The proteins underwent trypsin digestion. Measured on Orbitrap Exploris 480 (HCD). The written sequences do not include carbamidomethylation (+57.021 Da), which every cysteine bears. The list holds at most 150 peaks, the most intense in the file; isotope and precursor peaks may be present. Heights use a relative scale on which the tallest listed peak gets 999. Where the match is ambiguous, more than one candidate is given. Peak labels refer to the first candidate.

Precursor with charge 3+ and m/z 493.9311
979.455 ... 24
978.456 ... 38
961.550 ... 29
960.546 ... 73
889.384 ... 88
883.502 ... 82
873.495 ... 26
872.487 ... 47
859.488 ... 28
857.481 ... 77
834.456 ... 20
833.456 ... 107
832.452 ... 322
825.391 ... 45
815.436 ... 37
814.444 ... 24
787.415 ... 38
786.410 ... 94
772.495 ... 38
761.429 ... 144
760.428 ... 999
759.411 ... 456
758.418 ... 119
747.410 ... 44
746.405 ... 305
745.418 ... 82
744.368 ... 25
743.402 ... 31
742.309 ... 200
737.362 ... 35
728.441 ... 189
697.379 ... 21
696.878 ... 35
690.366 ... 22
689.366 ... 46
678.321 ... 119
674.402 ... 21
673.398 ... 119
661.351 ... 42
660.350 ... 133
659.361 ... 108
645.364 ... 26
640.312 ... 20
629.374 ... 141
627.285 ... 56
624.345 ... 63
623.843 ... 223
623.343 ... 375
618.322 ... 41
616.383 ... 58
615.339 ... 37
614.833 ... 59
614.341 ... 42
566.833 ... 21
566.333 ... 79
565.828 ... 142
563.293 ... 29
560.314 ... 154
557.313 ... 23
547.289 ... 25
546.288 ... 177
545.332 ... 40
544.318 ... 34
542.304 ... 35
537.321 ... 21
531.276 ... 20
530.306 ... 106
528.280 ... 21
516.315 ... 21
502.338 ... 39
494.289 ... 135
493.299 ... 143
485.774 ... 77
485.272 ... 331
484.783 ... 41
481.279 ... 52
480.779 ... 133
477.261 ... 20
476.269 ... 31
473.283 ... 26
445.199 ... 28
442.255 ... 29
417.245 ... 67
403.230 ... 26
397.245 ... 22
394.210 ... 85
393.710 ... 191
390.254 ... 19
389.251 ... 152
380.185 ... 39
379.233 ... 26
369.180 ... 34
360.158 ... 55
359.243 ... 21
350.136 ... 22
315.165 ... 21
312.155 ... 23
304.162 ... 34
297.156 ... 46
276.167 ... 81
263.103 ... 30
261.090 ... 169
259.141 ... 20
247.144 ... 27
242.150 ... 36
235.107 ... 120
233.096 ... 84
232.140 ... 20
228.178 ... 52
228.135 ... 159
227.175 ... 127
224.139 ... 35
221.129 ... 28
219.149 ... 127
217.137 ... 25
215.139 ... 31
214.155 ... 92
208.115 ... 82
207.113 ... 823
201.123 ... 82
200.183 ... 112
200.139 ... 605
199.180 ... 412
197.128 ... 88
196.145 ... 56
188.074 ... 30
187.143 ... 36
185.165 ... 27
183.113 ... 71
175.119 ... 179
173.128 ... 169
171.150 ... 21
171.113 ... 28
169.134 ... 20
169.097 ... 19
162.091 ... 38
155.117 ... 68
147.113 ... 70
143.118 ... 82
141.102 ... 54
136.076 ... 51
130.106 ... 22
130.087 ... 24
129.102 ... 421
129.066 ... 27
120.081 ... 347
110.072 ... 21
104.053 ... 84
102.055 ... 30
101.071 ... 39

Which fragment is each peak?
102.055 (immonium E) | 120.081 (immonium F) | 175.119 (y1) | 207.113 (a2) | 208.115 (a2 M+1) | 235.107 (b2) | 259.141 (y2-17) | 276.167 (y2) | 350.136 (b3) | 389.251 (y3) | 390.254 (y3 M+1) | 480.779 (y8(2+)) | 481.279 (y8(2+) M+1) | 502.338 (y4) | 537.321 (y9(2+)) | 557.313 (y10-17(2+)) | 565.828 (y10(2+)) | 566.333 (y10(2+) M+1) | 566.833 (y10(2+) M+2) | 614.341 (y11-18(2+)) | 614.833 (y11-17(2+)) | 615.339 (y11-17(2+) M+1) | 616.383 (y5) | 623.343 (y11(2+)) | 623.843 (y11(2+) M+1) | 624.345 (y11(2+) M+2) | 696.878 (y12(2+)) | 697.379 (y12(2+) M+1) | 745.418 (y6) | 814.444 (y7-18) | 832.452 (y7) | 833.456 (y7 M+1) | 834.456 (y7 M+2) | 960.546 (y8) | 961.550 (y8 M+1) | 978.456 (b9) | 979.455 (b9 M+1)

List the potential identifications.
SFDGLKSENIITR
Confidence in the match: 0.99

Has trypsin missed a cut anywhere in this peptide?
The enzyme failed to cut after K6, giving a count of 1.